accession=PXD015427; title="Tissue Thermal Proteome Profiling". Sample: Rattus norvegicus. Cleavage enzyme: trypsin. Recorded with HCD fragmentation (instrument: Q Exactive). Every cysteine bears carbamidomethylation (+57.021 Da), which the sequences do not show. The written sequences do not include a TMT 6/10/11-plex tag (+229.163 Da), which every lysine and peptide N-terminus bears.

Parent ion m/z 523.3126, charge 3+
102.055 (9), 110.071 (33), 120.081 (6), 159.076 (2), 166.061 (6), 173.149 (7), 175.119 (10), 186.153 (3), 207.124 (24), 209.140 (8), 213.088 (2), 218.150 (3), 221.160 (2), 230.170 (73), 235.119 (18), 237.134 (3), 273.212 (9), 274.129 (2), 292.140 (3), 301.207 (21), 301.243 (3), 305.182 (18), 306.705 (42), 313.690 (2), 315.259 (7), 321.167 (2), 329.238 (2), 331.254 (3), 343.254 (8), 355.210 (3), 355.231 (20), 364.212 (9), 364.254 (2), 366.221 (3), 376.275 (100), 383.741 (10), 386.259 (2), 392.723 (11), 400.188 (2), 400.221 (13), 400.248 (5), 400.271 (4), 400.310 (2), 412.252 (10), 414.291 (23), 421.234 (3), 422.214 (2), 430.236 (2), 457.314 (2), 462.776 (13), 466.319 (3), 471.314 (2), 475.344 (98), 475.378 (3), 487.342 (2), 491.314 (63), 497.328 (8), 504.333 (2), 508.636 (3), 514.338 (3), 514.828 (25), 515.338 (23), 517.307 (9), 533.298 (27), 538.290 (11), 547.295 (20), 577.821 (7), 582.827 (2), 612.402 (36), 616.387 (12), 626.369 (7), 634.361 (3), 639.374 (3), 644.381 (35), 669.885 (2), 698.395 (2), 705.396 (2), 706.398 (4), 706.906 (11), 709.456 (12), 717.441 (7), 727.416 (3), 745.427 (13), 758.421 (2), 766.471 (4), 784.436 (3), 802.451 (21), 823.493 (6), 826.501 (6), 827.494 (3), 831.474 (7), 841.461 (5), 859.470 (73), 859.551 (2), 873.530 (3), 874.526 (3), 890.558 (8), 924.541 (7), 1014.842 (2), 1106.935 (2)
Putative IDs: {"ALTQ(+0.98)TGGPHVK": "confident, 99%"}
Mods: deamidation on Q4
Chemical formula: C64[13C]8H120N16[15N]2O20
Theoretical neutral mass: 1566.9135 Da
Error: +1.6 ppm
Precursor neutral mass: 1566.916 Da
Order taken from the database: none
Fragment assignments: 376.275 y1, 475.344 y2, 230.170 whole tag, 859.470 b7, 306.705 y3++, 612.402 y3, 644.381 b4, 110.071 imm H, 207.124 internal-PH-CO, 515.338 b3, 414.291 b2, 802.451 b6, 301.207 b1, 355.231 y4++, 547.295 b9++, 235.119 internal-PH, 745.427 b5, 462.776 y7++, 709.456 y4, 616.387 a4, 538.290 b9-H2O++, 412.252 y6++, 383.741 y5++, 517.307 prec-H2O+++, 273.212 a1, 209.140 internal-HV-CO, 497.328 b3-H2O, 577.821 y9++, 924.541 y7, 831.474 a7, 626.369 b4-H2O, 823.493 y6, 841.461 b7-H2O, 766.471 y5, 634.361 y10++, 784.436 b6-H2O, 727.416 b5-H2O, 292.140 internal-GPH, 237.134 internal-HV, 487.342 a3, 159.076 internal-TG